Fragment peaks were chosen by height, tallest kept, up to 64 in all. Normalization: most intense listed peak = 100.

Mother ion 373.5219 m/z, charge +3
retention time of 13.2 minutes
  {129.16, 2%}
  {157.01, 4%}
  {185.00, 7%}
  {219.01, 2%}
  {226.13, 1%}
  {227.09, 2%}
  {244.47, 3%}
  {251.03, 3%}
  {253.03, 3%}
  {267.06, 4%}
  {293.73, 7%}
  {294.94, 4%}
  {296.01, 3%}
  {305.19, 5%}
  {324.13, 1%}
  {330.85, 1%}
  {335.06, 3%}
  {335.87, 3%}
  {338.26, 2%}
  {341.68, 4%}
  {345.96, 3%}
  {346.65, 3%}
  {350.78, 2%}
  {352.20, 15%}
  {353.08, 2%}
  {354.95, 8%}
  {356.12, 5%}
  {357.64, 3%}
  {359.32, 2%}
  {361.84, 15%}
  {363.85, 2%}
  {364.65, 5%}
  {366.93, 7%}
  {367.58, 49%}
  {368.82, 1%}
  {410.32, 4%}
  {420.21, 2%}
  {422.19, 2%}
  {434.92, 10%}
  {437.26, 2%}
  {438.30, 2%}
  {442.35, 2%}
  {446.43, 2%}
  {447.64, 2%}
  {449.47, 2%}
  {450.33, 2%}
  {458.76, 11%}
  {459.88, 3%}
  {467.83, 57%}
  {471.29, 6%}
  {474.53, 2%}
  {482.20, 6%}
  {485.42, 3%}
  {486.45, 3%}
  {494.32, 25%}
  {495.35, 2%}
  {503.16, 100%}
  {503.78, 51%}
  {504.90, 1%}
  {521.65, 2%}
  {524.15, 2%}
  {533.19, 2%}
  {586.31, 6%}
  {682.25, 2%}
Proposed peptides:
1) IADHSLM(ox)TSK | 99%
Molecular formula: C46H79N13O17S | Share of listed intensity explained: 53% | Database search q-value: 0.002 | Neutral mass: 1117.544 Da
Annotated peaks:
b2	185.00
y3	335.06
y6++	341.68
parent-H2O+++	367.58
y7++	410.32
y8-H2O++	458.76
y8++	467.83
y4	482.20
y9-H2O++	494.32
y9++	503.16

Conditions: Conditions of this sample: run type: standard; material: synthetic tryptic peptide pool. The mass spectrometer used was Orbitrap Fusion ETD, with CID as the fragmentation method. The fragment scans are low resolution (about ±0.5 m/z). The sample consists of synthetic peptides.